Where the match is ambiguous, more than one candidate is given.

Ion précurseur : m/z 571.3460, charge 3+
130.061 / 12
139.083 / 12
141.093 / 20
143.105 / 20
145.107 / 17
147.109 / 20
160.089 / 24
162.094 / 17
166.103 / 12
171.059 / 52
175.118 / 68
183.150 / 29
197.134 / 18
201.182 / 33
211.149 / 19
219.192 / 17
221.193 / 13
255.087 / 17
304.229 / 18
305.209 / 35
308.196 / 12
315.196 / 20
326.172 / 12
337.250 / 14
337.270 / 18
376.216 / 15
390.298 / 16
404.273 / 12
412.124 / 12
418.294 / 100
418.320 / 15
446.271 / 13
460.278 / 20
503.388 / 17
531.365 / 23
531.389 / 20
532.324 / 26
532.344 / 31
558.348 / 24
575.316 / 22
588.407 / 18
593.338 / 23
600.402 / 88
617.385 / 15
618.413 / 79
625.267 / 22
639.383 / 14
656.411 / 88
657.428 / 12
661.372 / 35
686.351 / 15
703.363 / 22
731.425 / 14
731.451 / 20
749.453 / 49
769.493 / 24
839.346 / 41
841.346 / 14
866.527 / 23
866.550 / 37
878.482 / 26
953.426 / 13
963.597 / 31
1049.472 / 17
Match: [iTRAQ8plex]-LLSMPPLPVITAR [highly likely]
Mods: an iTRAQ 8-plex tag on the N-terminus
Matched intensity: 40%
Bond coverage: 8 of 12
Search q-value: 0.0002
Measured neutral mass: 1711.016 Da
Order taken from the database: P8-A12
Fragment ions:
y1: 175.118
y6: 656.411
y7: 769.493
y8: 866.550
y9: 963.597
b1: 418.294
b2: 531.389
b3: 618.413
b4: 749.453
y6-17: 639.383
b3-18: 600.402
b4-18: 731.451
a1: 390.298
a2: 503.388
PPL internal: 308.196

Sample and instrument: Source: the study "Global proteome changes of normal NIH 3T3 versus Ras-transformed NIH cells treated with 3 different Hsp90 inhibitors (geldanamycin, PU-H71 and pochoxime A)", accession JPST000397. The sample is from Mus musculus. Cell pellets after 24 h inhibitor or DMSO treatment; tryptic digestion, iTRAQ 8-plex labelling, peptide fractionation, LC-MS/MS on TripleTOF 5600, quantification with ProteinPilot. Recorded for this sample: material: cultured fibroblast cells; time: 24 h treatment; medium: DMEM with 10% fetal bovine serum; mixed in run: normal NIH-3T3 and Ras-transformed NIH-3T3 cells treated with vehicle (DMSO), geldanamycin, PU-H71 or pochoxime A. Proteins were cut into peptides with trypsin. For these measurements the instrument was TripleTOF 5600.